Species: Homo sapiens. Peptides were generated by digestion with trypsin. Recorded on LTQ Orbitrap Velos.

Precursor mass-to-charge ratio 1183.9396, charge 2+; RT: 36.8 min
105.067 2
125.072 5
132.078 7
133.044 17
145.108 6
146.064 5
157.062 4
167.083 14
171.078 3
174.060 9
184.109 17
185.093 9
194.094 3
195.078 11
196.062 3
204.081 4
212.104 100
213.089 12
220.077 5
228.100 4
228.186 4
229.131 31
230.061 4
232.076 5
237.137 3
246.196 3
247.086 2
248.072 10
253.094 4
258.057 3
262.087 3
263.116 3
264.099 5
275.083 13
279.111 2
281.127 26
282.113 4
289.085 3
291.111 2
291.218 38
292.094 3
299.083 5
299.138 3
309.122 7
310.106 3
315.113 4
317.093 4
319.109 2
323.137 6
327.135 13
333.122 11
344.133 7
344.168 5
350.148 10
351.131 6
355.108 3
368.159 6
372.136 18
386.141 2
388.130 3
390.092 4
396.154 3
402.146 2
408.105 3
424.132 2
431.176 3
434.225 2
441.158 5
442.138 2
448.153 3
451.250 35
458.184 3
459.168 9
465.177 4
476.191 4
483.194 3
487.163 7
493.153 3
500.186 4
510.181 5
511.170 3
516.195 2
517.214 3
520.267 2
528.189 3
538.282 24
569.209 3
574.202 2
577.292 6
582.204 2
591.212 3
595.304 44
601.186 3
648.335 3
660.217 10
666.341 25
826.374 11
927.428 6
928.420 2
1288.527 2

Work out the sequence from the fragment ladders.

Given a precursor m/z of 1183.9396 and a charge of 2+, the neutral mass equals 2365.865 Da.

y ions in order from the C-terminus, measured from water plus a proton (19.018):
y1 291.218: +272.200 = K(+144.10)
y2 451.250: +160.032 = C(+57.02)
y3 538.282: +87.032 = S
y4 595.304: +57.022 = G
y5 666.341: +71.037 = A
y6 826.374: +160.033 = C(+57.02)
y7 927.428: +101.054 = T
y? 1288.527: +361.099 = a gap, left open
Last y -> MH+ (whole peptide): 1078.34 = a gap, left open

Stepping through the b ions from the N-terminus, beginning from a proton (1.007):
b1 174.060: +173.053 = M with the terminal +42.01
b2 289.085: +115.025 = D
b3 386.141: +97.056 = P
b4 500.186: +114.045 = N
b5 660.217: +160.031 = C(+57.02)

The complement of y 1288.527 lies 419.14 from b 660.217: a gap, left open

Reading, N- to C-terminus: [Acetyl]-MDPNC[Carbamidomethyl][419.14][361.099]TC[Carbamidomethyl]AGSC[Carbamidomethyl]K[iTRAQ4plex] (unresolved stretches are given as masses).

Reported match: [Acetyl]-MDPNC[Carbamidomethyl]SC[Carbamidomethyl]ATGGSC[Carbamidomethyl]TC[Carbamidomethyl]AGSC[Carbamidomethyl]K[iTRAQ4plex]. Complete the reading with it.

419.14: SC[Carbamidomethyl]AT, 419.147 by calculation
361.099: GGSC[Carbamidomethyl], 361.106 by calculation
Whole peptide: calculated 2365.865 Da, measured 2365.865.

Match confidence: almost certain
Fragment assignments:
immonium C(cam)	133.044
a_1	146.064
b_1	174.060
b_2	289.085
y_1	291.218
internal SC[Carbamidomethyl]A	319.109
internal DPN	327.135
internal PNC[Carbamidomethyl]	372.136
b_3	386.141
internal C[Carbamidomethyl]SC[Carbamidomethyl]-H2O	390.092
internal C[Carbamidomethyl]SC[Carbamidomethyl]	408.105
y_2-NH3	434.225
y_2	451.250
internal PNC[Carbamidomethyl]S	459.168
internal DPNC[Carbamidomethyl]	487.163
b_4	500.186
y_3-H2O	520.267
y_3	538.282
y_4-H2O	577.292
y_4	595.304
y_5-H2O	648.335
b_5	660.217
y_5	666.341
y_6	826.374
y_7	927.428
y_11	1288.527